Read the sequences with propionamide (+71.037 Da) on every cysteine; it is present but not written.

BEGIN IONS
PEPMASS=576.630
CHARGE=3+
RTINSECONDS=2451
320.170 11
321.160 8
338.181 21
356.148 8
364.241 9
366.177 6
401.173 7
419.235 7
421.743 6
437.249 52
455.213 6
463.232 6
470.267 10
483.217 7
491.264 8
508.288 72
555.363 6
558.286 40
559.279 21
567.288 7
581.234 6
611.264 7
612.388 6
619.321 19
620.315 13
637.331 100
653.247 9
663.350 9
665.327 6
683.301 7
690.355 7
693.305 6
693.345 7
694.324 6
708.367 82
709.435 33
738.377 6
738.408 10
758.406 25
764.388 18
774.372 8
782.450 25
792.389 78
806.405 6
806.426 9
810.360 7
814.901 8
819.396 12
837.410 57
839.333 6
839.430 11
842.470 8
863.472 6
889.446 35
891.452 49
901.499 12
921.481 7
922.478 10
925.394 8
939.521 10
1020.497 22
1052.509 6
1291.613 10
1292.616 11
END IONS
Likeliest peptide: VLSHPEEVEAEAVYR (prob. 0.99)
Mods: none
Chemical formula: C76H118N20O26
Calculated monoisotopic mass: 1726.8526 Da
Intensity explained: 60%
Cleavages seen: 10 of 14
Order not fixed by the main ion series: L2-H4, P5-E6, Y14-R15
Fragment annotation: 320.170 -> y2-H2O; 321.160 -> y2-NH3; 338.181 -> y2; 419.235 -> b4-H2O; 437.249 -> b4; 455.213 -> int. PEEV; 491.264 -> y4-NH3; 508.288 -> y4; 619.321 -> y5-H2O; 637.331 -> y5; 663.350 -> b6; 690.355 -> y6-H2O; 708.367 -> y6; 764.388 -> a7; 774.372 -> b7-H2O; 792.389 -> b7; 814.901 -> y14^2+; 819.396 -> y7-H2O; 837.410 -> y7; 891.452 -> b8; 1020.497 -> b9; 1291.613 -> b12; 1292.616 -> b12 isotope

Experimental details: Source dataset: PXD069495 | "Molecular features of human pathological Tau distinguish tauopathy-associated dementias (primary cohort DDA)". Origin (species): Homo sapiens. Proteolysis: trypsin. Which instrument? timsTOF Pro.